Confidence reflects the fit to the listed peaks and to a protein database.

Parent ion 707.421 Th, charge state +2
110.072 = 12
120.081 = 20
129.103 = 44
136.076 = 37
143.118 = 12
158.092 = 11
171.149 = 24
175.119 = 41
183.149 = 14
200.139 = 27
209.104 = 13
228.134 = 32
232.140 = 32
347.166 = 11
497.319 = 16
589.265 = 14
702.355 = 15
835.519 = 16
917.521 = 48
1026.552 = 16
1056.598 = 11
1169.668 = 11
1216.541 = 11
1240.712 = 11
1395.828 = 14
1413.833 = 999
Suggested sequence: [Carbamidomethyl]-VALRPLQFVSAR 35%
Measured neutral mass: 1412.827 Da
Assignments: 1413.83: precursor | 917.52: y8 | 129.10: a1 | 175.12: y1 | 228.13: b2 | 200.14: a2 | 120.08: imm(F) | 497.32: b4 | 835.52: b7 | 1240.71: y11-NH3 | 158.09: y1-NH3 | 1056.60: y9-NH3

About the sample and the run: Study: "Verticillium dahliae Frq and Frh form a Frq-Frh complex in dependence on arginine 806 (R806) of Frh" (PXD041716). The sample material stems from Verticillium dahliae JR2. Experimental condition: strain: JR2; material: mycelium; medium: simulated xylem medium; time: 2 days; extract: GFP pull-down eluate. The protein sample was treated with trypsin for digestion. The mass spectrometer used for acquisition was Q Exactive HF. Peaks come from MaxQuant's processed lists, in which most multiply charged fragments are given as 1+.